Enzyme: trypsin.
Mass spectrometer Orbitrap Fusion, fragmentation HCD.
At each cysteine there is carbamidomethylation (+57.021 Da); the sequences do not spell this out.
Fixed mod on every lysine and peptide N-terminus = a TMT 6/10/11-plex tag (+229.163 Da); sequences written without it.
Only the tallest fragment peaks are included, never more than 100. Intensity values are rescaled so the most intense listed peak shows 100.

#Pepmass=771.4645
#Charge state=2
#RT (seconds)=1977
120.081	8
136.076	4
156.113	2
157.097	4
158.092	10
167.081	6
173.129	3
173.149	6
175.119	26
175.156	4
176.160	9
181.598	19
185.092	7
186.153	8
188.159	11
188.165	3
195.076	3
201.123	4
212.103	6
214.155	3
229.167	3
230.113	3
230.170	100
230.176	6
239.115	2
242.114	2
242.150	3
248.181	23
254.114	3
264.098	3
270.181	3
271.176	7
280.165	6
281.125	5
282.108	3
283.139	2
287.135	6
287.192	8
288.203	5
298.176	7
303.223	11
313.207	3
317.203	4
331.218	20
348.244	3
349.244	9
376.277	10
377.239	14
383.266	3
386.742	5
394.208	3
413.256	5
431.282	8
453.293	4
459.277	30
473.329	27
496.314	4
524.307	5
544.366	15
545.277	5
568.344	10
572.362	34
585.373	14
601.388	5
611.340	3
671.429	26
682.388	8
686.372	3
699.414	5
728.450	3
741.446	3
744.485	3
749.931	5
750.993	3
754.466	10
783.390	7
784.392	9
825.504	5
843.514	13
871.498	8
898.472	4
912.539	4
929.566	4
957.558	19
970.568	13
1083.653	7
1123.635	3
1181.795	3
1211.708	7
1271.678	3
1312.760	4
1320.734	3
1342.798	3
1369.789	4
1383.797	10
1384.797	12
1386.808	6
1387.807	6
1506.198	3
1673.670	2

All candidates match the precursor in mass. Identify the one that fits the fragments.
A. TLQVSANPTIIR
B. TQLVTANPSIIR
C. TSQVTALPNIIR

The answer is B. b and y ions that find a matching peak: 8 for A, 14 for B and 4 for C.

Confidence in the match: high, 99%
Assignments:
m/z 230.17: tag ion
m/z 572.36: b3
m/z 459.28: b2
m/z 175.12: y1
m/z 671.43: b4
m/z 331.22: b1
m/z 957.56: b7
m/z 544.37: a3
m/z 585.37: y5
m/z 843.51: b6
m/z 970.57: y9
m/z 303.22: a1
m/z 568.34: y5-NH3
m/z 158.09: y1-NH3
m/z 754.47: b5-H2O
m/z 871.50: y8
m/z 682.39: y6-NH3
m/z 431.28: a2
m/z 1083.65: y10
m/z 298.18: internal-PSI
m/z 271.18: y2-NH3
m/z 1211.71: y11
m/z 287.14: internal-TAN
m/z 280.17: internal-PSI-H2O
m/z 825.50: b6-H2O
m/z 699.41: y6
m/z 288.20: y2
m/z 929.57: a7
m/z 1123.64: b9-H2O
m/z 283.14: internal-ANP